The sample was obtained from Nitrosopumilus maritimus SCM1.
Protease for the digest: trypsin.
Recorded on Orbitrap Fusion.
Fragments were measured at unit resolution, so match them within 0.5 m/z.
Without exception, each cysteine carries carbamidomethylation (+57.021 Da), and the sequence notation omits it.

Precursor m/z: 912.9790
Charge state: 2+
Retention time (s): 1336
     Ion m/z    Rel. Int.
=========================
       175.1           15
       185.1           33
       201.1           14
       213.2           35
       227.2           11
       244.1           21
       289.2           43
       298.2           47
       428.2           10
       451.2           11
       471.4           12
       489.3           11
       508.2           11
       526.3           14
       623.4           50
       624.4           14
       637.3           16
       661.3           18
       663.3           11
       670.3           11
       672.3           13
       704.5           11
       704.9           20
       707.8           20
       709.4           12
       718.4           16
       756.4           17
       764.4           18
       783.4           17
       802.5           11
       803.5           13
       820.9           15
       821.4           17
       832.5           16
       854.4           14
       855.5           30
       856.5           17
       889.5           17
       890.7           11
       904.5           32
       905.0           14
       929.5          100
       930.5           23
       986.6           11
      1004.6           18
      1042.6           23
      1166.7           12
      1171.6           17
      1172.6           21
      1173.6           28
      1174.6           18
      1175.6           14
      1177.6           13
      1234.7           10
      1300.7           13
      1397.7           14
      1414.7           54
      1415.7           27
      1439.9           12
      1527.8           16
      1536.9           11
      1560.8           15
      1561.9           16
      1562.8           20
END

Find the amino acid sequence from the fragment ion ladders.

Precursor neutral mass is 1823.943 Da (m/z 912.9790, charge state 2+).

y series from the C-terminal end, starting value H2O + H+ (19.018):
y1 175.1: +156.1 = R
y2 289.2: +114.1 = N
y(n) 661.3: +372.1 = a gap consistent with W + W
y(n) 718.4: +57.1 = G
y(n) 832.5: +114.1 = N
y(n) 929.5: +97.0 = P
y(n) 1042.6: +113.1 = L/I
y(n) 1171.6: +129.0 = E
y(n) 1300.7: +129.1 = E
y(n) 1414.7: +114.0 = N
y(n) 1527.8: +113.1 = L/I
Going from the last y ion to the whole peptide (MH+): 297.2 = maybe C(+57.02) + H; order not shown

b series read N-terminus first; origin at a proton (1.007):
b2 185.1: +184.1 = maybe A + L/I, or P + S; order not shown
b3 298.2: +113.1 = L/I
b(n) 783.4: +485.2 = a gap, left open
b(n) 1536.9: +753.5 = a gap, left open
Final b -> MH+ less water: 270.0 = maybe N + R; order not shown

Putting the steps together: {184.1}LLNEELPNG{372.1}NR. This is not a full sequence. L = Leu or Ile.

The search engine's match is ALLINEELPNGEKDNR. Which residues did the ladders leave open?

AL accounts for the 184.1 gap (calc. 184.121).
EKD accounts for the 372.1 gap (calc. 372.164).
Calculated mass 1823.938 Da; observed 1823.943 Da.

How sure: almost certain
Ions assigned: y1 (175.1), y2 (289.2), y5 (661.3), y6 (718.4), y7 (832.5), y8 (929.5), y9 (1042.6), y10 (1171.6), y11 (1300.7), y12 (1414.7), y12^2 (707.8), y13 (1527.8), y13^2 (764.4), y14^2 (820.9), b2 (185.1), b3 (298.2), b7 (783.4), b14 (1536.9), b6-NH3 (637.3), p-H2O^2 (904.5), y8 M+1 (930.5), y12 M+1 (1415.7)